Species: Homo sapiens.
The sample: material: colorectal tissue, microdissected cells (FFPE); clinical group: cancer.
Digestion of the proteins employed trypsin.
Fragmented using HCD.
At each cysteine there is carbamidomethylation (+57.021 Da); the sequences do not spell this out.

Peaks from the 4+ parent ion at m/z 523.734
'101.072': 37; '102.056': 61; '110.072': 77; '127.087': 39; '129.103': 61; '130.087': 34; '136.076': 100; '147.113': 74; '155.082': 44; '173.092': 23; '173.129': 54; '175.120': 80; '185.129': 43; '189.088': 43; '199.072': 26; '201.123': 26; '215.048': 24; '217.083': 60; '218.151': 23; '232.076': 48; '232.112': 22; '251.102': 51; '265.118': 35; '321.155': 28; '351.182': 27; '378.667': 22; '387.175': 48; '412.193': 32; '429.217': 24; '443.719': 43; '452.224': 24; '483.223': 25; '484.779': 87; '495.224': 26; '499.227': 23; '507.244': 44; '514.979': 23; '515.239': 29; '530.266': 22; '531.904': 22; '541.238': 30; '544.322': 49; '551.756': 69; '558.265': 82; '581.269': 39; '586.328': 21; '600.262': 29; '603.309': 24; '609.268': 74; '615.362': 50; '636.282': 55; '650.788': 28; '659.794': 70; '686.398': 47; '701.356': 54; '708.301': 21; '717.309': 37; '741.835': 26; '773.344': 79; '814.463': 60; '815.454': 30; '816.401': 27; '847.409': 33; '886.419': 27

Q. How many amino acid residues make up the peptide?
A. Residues: 19.

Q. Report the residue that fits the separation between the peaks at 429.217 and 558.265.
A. The spacing comes out at 129.048. That corresponds to glutamate (E), residue mass 129.043.

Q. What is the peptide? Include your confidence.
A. QRGSETDTDSEIHESASDK (prob. 99%)

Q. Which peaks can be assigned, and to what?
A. 101.072 = a1 | 102.056 = E immonium | 110.072 = H immonium | 129.103 = y1-H2O | 130.087 = y1-NH3 | 147.113 = y1 | 189.088 = internal SE-CO | 199.072 = internal SE-H2O | 217.083 = internal SE | 321.155 = b6-H2O++ | 378.667 = b7-H2O++ | 387.175 = y7++ | 412.193 = b4-NH3 | 429.217 = b4 | 443.719 = y8++ | 499.227 = y9-H2O++ | 507.244 = y5 | 530.266 = a5 | 541.238 = b5-NH3 | 551.756 = y10++ | 558.265 = b5 | 600.262 = y11-H2O++ | 609.268 = y11++ | 636.282 = y6 | 650.788 = y12-H2O++ | 659.794 = y12++ | 708.301 = y13-H2O++ | 717.309 = y13++ | 773.344 = y7 | 886.419 = y8